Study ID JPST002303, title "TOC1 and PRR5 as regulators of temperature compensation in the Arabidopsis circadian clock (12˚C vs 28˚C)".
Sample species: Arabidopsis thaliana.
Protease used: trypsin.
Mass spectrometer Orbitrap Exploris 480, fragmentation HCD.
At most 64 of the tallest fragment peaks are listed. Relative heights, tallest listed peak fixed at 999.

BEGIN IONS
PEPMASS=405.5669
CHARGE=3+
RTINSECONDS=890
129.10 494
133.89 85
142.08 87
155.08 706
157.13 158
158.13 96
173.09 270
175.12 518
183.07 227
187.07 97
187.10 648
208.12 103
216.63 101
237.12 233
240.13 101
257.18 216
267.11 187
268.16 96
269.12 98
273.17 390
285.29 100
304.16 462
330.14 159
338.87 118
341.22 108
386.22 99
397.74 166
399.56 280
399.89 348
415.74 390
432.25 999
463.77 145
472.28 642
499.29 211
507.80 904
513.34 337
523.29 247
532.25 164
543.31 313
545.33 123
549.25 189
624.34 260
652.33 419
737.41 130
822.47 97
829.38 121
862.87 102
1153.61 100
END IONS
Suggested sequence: EAALREIKER
Certainty: 0.99
Chemical formula: C51H91N17O17; Theoretical neutral mass: 1213.6779 Da; Intensity explained: 58%; Bond coverage: 8 of 9; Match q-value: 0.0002
Peaks accounted for:
- y1, 175.12
- y2, 304.16
- y3, 432.25
- y3^2, 216.63
- y4, 545.33
- y4^2, 273.17
- y6^2, 415.74
- y7^2, 472.28
- y8^2, 507.80
- y8^3, 338.87
- y9^2, 543.31
- y3-NH3^2, 208.12
- y7-NH3^2, 463.77
- y8-NH3^2, 499.29
- b2-H2O, 183.07
- b5-H2O, 523.29
- b6-H2O, 652.33
- a2, 173.09
- precursor-H2O^3, 399.56
- internal-ALR, 341.22
- precursor-H2O^3+i, 399.89